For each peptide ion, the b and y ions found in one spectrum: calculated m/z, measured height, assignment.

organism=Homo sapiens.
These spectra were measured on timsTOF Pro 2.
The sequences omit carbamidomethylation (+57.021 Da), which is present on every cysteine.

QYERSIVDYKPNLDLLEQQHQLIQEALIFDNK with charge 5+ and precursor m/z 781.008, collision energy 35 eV
#1 261.156 : 48 <y2>
#2 318.671 : 34 <y5^2>
#3 376.183 : 26 <y3>
#4 475.253 : 37 <y8^2>
#5 523.251 : 100 <y4>
#6 539.282 : 48 <y9^2>
#7 636.335 : 80 <y5>
#8 641.825 : 58 <b10^2>
#9 716.396 : 43 <y12^2>
#10 749.419 : 63 <y6>
#11 777.389 : 27 <b6>
#12 820.456 : 29 <y7>
#13 848.954 : 39 <y14^2>
#14 861.428 : 33 <b14^2>
#15 876.457 : 22 <b7>
#16 917.970 : 28 <b15^2>
#17 949.499 : 64 <y8>
#18 977.505 : 33 <y16^2>
#19 991.484 : 33 <b8>
#20 1039.034 : 38 <b17^2>
#21 1077.557 : 28 <y9>
#22 1103.063 : 37 <b18^2>
#23 1148.103 : 27 <y19^2>
#24 1154.548 : 30 <b9>
#25 1167.092 : 54 <b19^2>

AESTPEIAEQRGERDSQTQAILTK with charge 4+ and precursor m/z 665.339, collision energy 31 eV
#1 248.160 : 100 <y2>
#2 361.245 : 64 <y3>
#3 389.167 : 45 <b4>
#4 630.849 : 53 <y11^2>
#5 1057.491 : 38 <b19^2>
#6 1135.590 : 59 <y20^2>

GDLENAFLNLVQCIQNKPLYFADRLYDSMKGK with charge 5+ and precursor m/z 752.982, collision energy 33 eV
#1 415.182 : 93 <b4>
#2 600.262 : 77 <b6>
#3 747.331 : 53 <b7>
#4 860.415 : 86 <b8>
#5 966.506 : 100 <y16^2>
#6 1087.542 : 59 <b10>
#7 1087.557 : 85 <y18^2>
#8 1144.099 : 84 <y19^2>
#9 1314.669 : 47 <b12>

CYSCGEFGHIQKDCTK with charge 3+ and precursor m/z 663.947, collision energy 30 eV
#1 324.101 : 61 <b2>
#2 408.191 : 59 <y3>
#3 411.133 : 82 <b3>
#4 523.218 : 92 <y4>
#5 617.306 : 47 <y10^2>
#6 651.313 : 16 <y5>
#7 681.827 : 68 <y11^2>
#8 710.338 : 88 <y12^2>
#9 757.228 : 44 <b6>
#10 779.372 : 100 <y6>
#11 790.353 : 72 <y13^2>
#12 833.869 : 99 <y14^2>
#13 892.456 : 32 <y7>
#14 915.401 : 12 <y15^2>
#15 1029.515 : 27 <y8>
#16 1098.377 : 29 <b9>
#17 1419.669 : 8 <y12>

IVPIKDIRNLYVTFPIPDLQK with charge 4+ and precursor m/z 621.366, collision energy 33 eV
#1 275.171 : 7 <y2>
#2 300.671 : 37 <y5^2>
#3 388.255 : 54 <y3>
#4 405.740 : 38 <y7^2>
#5 503.282 : 44 <y4>
#6 525.327 : 38 <b9^2>
#7 581.869 : 3 <b10^2>
#8 600.335 : 100 <y5>
#9 663.401 : 32 <b11^2>
#10 666.419 : 6 <b6>
#11 712.935 : 21 <b12^2>
#12 713.419 : 30 <y6>
#13 763.459 : 30 <b13^2>
#14 810.472 : 66 <y7>
#15 836.993 : 27 <b14^2>
#16 885.519 : 24 <b15^2>
#17 957.540 : 9 <y8>
#18 1058.588 : 10 <y9>
#19 1104.643 : 21 <b19^2>
#20 1320.720 : 26 <y11>